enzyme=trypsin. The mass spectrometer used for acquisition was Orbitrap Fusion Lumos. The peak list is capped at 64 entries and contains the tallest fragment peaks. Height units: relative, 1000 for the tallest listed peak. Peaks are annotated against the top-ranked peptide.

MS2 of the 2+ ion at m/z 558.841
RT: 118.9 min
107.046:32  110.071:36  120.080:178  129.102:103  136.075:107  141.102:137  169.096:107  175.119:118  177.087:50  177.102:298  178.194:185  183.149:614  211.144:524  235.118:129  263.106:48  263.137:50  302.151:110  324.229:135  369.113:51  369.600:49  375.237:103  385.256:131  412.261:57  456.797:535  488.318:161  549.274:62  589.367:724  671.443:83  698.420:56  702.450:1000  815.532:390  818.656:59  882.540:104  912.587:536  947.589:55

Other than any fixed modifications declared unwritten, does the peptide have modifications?
No modification to report.

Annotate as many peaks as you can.
702.450: y6
589.367: y5
183.149: int. PL-28
912.587: y8
456.797: y8(2+)
211.144: int. PL
815.532: y7
177.102: a2
120.080: immonium F
488.318: y4
324.229: int. PLI
175.119: y1
302.151: b3
375.237: y3

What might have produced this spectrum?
{"GFPLITITVR": 0.99}

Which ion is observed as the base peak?
That's y6 at m/z 702.450, in other words the last 6 residues (ITITVR), charge 1+.

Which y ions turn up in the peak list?
y1, y3, y4, y5, y6, y7 and y8.

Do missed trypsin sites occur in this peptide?
No.

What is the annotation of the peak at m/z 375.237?
m/z 375.237 represents y3, namely the last 3 residues (TVR), charge 1+.